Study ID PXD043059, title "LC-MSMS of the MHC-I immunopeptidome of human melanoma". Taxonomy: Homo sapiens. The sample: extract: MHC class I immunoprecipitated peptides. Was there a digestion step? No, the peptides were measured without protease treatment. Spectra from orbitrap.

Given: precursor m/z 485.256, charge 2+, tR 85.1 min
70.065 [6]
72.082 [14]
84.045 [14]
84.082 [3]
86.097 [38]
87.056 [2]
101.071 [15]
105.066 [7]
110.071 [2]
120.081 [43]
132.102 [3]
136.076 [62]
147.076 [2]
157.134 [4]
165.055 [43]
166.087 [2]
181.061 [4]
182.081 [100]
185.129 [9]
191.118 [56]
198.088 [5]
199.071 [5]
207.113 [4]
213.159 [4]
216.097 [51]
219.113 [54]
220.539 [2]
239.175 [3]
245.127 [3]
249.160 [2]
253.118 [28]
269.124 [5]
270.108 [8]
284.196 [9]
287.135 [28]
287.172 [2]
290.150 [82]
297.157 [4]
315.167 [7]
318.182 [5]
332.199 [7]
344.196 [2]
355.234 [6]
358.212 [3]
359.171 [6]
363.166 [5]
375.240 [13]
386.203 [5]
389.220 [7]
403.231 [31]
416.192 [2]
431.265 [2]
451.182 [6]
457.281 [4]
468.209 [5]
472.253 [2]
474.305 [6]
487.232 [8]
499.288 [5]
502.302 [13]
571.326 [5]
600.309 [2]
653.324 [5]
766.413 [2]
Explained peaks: 182.081 -> y1 +Y; 253.118 -> y2 +A; 468.209 -> y4 +SQ; 219.113 -> b2 +AF; 290.150 -> b3 +A; 403.231 -> b4 +L; 502.302 -> b5 +V; 363.166 -> y3-H2O; 451.182 -> y4-NH3; 571.326 -> b6-H2O; 191.118 -> a2; 375.240 -> a4; 474.305 -> a5; 157.134 -> internal AL-CO; 185.129 -> internal AL; 198.088 -> internal SQ-H2O; 213.159 -> internal LV; 216.097 -> internal SQ; 269.124 -> internal SQA-H2O; 284.196 -> internal ALV; 287.135 -> internal SQA; 297.157 -> internal VSQ-H2O; 315.167 -> internal VSQ; 332.199 -> internal FAL; 386.203 -> internal VSQA; 431.265 -> internal FALV; 72.082 -> immonium V; 84.045 -> immonium Q-NH3; 86.097 -> immonium L/I; 101.071 -> immonium Q; 120.081 -> immonium F; 136.076 -> immonium Y
Candidate peptides:
- AFALVSQAY: 0.99
PTMs: none
Elemental formula: C46H68N10O13
Theoretical neutral mass: 968.4967 Da
Bonds covered: 6 of 8
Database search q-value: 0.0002
Source protein: COP9 signalosome complex subunit 8 (COPS8, Q99627)
Residues: 117-125